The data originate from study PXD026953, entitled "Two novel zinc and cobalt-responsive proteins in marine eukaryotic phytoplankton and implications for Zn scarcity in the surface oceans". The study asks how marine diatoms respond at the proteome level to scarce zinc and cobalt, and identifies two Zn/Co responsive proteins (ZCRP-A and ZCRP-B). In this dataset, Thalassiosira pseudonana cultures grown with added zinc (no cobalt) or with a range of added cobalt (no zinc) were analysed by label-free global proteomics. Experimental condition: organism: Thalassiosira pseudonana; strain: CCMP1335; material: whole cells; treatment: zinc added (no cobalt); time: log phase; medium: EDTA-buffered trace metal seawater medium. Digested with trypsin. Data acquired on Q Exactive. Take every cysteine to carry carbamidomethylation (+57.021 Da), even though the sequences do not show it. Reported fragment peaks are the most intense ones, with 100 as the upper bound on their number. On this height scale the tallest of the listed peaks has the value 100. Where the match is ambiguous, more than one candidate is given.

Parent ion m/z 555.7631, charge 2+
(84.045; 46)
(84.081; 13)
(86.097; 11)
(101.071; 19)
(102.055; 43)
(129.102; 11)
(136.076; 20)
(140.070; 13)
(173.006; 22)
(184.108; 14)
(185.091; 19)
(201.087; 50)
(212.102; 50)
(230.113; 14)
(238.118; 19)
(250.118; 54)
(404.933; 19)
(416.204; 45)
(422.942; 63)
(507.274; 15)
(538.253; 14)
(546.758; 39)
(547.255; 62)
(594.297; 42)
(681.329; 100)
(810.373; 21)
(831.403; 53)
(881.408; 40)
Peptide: QTAESSANFR (confidence 0.99)
Formula: C45H71N15O18; Monoisotopic mass: 1109.5102 Da; Error: +1.3 ppm; Matched intensity: 50%; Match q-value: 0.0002
Peak annotations:
E-H2O immonium 84.05
a1 101.07
E immonium 102.06
internal AE 201.09
b2-H2O 212.10
b2 230.11
p-H2O^2 546.76
y5 594.30
y6 681.33
y7 810.37
y8 881.41